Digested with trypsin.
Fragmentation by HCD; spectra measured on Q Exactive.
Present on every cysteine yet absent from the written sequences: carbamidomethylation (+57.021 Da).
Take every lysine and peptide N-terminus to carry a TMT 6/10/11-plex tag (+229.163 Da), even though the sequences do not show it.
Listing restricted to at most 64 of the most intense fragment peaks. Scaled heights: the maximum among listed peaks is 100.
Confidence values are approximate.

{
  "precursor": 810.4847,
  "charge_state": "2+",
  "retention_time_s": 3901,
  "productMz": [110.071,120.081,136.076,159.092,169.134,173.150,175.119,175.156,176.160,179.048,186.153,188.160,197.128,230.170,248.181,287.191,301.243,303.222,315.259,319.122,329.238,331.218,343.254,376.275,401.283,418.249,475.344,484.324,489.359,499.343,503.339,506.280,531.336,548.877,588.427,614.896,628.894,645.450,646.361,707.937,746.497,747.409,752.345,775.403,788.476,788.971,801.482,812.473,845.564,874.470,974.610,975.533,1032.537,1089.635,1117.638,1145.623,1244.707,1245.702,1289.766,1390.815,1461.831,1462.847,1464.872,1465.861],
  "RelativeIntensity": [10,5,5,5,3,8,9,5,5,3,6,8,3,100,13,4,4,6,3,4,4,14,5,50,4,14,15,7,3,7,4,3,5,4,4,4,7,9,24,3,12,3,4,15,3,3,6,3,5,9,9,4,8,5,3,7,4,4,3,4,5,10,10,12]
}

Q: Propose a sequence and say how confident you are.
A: TSIDEVTGLVK [almost certain]

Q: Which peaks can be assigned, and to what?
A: tag ion = 230.170, a1 = 303.222, b1 = 331.218, y1 = 376.275, b2 = 418.249, y2 = 475.344, a3 = 503.339, b3 = 531.336, y3 = 588.427, y4 = 645.450, b4 = 646.361, y5 = 746.497, a5 = 747.409, b5 = 775.403, prec-H2O^2 = 801.482, y6 = 845.564, b6 = 874.470, y7 = 974.610, b8 = 1032.537, y8 = 1089.635, b9 = 1145.623

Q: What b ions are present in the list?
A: b1, b2, b3, b4, b5, b6, b8 and b9.